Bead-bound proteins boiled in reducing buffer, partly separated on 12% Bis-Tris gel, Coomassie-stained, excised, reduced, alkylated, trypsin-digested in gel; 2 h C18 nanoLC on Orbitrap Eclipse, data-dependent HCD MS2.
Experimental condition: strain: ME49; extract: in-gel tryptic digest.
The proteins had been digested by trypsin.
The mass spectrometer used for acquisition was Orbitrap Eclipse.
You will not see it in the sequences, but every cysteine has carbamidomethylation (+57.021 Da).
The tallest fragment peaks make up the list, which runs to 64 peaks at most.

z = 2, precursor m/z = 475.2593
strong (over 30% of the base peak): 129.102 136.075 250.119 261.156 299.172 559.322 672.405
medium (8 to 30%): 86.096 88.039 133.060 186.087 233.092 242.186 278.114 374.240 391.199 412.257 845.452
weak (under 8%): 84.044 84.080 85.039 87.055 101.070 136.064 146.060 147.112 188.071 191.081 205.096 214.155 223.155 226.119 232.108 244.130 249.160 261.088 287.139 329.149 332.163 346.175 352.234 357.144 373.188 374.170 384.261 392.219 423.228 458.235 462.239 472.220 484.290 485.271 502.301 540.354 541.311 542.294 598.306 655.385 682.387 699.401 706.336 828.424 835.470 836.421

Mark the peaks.
133.060 = y1; 261.156 = y2; 374.240 = y3; 502.301 = y4; 559.322 = y5; 672.405 = y6; 835.470 = y7; 278.114 = b2; 391.199 = b3; 244.130 = y2-NH3; 484.290 = y4-H2O; 485.271 = y4-NH3; 542.294 = y5-NH3; 655.385 = y6-NH3; 261.088 = b2-NH3; 373.188 = b3-H2O; 374.170 = b3-NH3; 87.055 = a1; 250.119 = a2; 186.087 = internal GQ; 242.186 = internal LK; 299.172 = internal LGQ; 412.257 = internal LGQL; 462.239 = internal YLGQ; 84.044 = Q-NH3 immonium; 84.080 = K-NH3 immonium; 86.096 = L/I immonium; 101.070 = Q immonium; 136.075 = Y immonium

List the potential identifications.
* NYLGQLKN, 0.99

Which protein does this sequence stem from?
Peroxiredoxin PRX3 (PRX3, A0A125YZK4), residues 276 to 283.

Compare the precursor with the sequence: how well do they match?
Theoretical m/z 475.2587; mass error +1.2 ppm.

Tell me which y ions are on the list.
y1, y2, y3, y4, y5, y6 and y7.